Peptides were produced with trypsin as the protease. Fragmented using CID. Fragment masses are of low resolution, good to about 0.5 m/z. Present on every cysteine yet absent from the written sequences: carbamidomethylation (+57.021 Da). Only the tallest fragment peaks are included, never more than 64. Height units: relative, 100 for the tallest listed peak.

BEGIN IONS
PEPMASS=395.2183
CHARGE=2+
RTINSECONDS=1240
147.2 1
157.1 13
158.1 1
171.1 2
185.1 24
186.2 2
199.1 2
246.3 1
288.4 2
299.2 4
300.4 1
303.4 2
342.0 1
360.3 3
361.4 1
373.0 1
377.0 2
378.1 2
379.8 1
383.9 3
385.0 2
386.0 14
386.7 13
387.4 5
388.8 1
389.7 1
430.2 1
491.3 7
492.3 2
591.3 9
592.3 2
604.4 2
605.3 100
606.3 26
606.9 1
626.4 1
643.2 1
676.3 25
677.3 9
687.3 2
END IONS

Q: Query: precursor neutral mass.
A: From (m/z − 1.00728) × 2 we get 788.422 Da.

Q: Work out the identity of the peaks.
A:
y3	360.3
y4	491.3
y5	605.3
y6	676.3
b2	185.1
b3	299.2
a2	157.1
precursor-H2O(2+)	386.0
y4+i	492.3
y5+i	606.3
y6+i	677.3

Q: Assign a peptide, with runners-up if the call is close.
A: IANMNVK - high, 99%

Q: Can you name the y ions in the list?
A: y3, y4, y5 and y6.

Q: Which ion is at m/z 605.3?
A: At m/z 605.3: y5, corresponding to the last 5 residues (NMNVK), charge 1+.

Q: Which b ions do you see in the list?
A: b2 and b3.

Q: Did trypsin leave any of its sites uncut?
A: None.